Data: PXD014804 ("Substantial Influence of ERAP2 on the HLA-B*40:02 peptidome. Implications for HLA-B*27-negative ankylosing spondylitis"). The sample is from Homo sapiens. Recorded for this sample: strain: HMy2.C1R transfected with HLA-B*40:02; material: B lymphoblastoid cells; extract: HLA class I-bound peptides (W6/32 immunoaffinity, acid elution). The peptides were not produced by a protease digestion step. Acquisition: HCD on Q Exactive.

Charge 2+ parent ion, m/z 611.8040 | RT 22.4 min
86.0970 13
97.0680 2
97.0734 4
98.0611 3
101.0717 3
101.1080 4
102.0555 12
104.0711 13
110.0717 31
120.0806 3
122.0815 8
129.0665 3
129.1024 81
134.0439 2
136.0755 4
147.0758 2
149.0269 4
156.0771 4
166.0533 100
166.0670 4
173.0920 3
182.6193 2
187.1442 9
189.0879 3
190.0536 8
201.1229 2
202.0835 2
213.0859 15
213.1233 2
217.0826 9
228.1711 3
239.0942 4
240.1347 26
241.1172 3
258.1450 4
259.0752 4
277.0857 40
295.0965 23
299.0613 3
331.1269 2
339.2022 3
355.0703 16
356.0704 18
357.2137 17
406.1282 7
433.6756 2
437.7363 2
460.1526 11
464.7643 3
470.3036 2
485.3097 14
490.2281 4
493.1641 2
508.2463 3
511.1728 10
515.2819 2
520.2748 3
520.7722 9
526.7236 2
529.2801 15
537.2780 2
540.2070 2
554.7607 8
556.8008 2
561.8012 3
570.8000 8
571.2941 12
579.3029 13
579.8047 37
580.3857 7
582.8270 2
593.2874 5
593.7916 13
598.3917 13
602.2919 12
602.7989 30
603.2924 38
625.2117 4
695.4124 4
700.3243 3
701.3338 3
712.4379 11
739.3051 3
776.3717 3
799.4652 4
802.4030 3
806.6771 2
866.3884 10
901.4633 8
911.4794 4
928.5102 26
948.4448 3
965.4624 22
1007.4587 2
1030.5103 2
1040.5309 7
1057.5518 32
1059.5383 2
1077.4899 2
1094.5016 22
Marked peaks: 166.0533: y1+ +M[Oxidation], 295.0965: y2+ +E, 511.1728: y4+ +SE, 625.2117: y5+ +N, 866.3884: y7+ +KL, 965.4624: y8+ +V, 1094.5016: y9+ +E, 258.1450: b2+ +KE, 357.2137: b3+ +V, 485.3097: b4+ +K, 598.3917: b5+ +L, 712.4379: b6+ +N, 799.4652: b7+ +S, 928.5102: b8+ +E, 464.7643: b8++, 1057.5518: b9+ +E, 529.2801: b9++, 277.0857: y2-H2O+, 406.1282: y3-H2O+, 493.1641: y4-H2O+, 901.4633: y8-CH4SO+, 948.4448: y8-NH3+, 1030.5103: y9-CH4SO+, 1077.4899: y9-NH3+, 240.1347: b2-H2O+, 241.1172: b2-NH3+, 339.2022: b3-H2O+, 580.3857: b5-H2O+, 695.4124: b6-NH3+, 911.4794: b8-NH3+, 1040.5309: b9-NH3+, 520.2748: b9-H2O++, 520.7722: b9-NH3++, 101.1080: a1+, 579.8047: precursor-CH4SO++, 602.7989: precursor-H2O++, 603.2924: precursor-NH3++, 189.0879: internal SE-CO, 202.0835: internal NS, 217.0826: internal SE, 228.1711: internal VK, 331.1269: internal NSE, 86.0970: imm L/I, 102.0555: imm E
Candidates:
* KEVKLNSEEM[Oxidation] 0.99
PTMs: oxidation on M10
Calculated mass: 1221.5911 Da
Error: +1.9 ppm